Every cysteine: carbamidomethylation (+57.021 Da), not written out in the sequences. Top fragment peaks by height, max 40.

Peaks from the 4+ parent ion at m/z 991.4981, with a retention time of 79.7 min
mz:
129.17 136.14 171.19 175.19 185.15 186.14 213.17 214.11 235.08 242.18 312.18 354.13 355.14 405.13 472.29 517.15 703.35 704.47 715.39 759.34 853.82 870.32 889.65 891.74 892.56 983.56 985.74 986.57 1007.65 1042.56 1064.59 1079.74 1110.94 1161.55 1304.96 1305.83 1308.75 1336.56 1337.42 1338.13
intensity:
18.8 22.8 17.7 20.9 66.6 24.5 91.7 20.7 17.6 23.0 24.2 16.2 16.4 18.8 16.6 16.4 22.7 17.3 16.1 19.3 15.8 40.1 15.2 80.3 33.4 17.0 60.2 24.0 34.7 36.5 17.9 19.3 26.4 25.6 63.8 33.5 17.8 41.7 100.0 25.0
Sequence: IVVANNYGIAYIPQQVHLPEQVHM[+15.9949]ASADESISPAER [probable, 90%]
Formula: C174H272N48O56S | Monoisotopic mass: 3961.9633 Da | Neutral mass: 3961.963 Da | Order not fixed by the main ion series: I1-V2, A4-I9, Y11-I12, P13-L18, P19-A25, S26-E29, S30-S32, P33-E35
Annotated peaks: Imm-Y 136.14; y1 175.19; a2 185.15; b2 213.17; b3 312.18; y4 472.29; y7 759.34; y24^3 891.74; y26^3 983.56; y18^2 985.74; y27^3 1007.65; b20^2 or y20^2 1110.94; y11 1161.55; y24^2 1336.56

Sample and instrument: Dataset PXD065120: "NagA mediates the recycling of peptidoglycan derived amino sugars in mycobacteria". The sample comes from Mycolicibacterium smegmatis. Sample conditions: material: whole cells; medium: Middlebrook 7H9; time: mid-exponential phase (OD600 0.8); genotype: wild type. The protease here was trypsin. MS instrument: Orbitrap Fusion. Fragment m/z values are accurate only to about 0.5.